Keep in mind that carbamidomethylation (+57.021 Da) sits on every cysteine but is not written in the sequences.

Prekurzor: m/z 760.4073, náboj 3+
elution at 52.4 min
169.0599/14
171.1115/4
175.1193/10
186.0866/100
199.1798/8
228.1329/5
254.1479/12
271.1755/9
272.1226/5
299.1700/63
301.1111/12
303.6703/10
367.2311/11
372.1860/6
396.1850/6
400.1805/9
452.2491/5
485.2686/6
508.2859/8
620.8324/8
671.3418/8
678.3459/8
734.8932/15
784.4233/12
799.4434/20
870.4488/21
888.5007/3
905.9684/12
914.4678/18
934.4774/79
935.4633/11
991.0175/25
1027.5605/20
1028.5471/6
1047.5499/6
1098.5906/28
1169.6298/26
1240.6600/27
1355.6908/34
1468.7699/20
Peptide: ANLLGAGDVLDAAALDKYSFVR
P(correct): 0.99
Mods: none
Calculated monoisotopic mass: 2278.1957 Da
Matched intensity: 88%
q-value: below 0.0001
Order not shown by the fragments: A1-N2, G7-D8, S19-V21
Peak labels: y1 +R = 175.1193, y4 +SFV = 508.2859, y5 +Y = 671.3418, y6 +K = 799.4434, y7 +D = 914.4678, y8 +L = 1027.5605, y9 +A = 1098.5906, y10 +A = 1169.6298, y11 +A = 1240.6600, y11²⁺ = 620.8324, y12 +D = 1355.6908, y12²⁺ = 678.3459, y13 +L = 1468.7699, y13²⁺ = 734.8932, y14²⁺ +V = 784.4233, y16²⁺ +GD = 870.4488, y17²⁺ +A = 905.9684, y18²⁺ +G = 934.4774, y19²⁺ +L = 991.0175, y20²⁺ +L = 1047.5499, b2 +AN = 186.0866, b3 +L = 299.1700, b2-NH3 = 169.0599, b5-NH3 = 452.2491, a3 = 271.1755, internal LG = 171.1115, internal NL = 228.1329, internal GDV = 272.1226, internal GAGD = 301.1111

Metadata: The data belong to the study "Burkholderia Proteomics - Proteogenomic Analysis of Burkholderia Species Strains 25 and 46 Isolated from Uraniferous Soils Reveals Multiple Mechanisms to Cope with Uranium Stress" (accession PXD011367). The analysed material came from Burkholderia sp. H5.7(2011). Sample conditions: strain: SRS-46; genome: SAMN08567954; material: cells; treatment: uranyl nitrate; dose: 1000 µM uranium; time: 1 day; medium: 4 M medium with 0.04% yeast extract. Protease: trypsin. Source instrument: Q Exactive.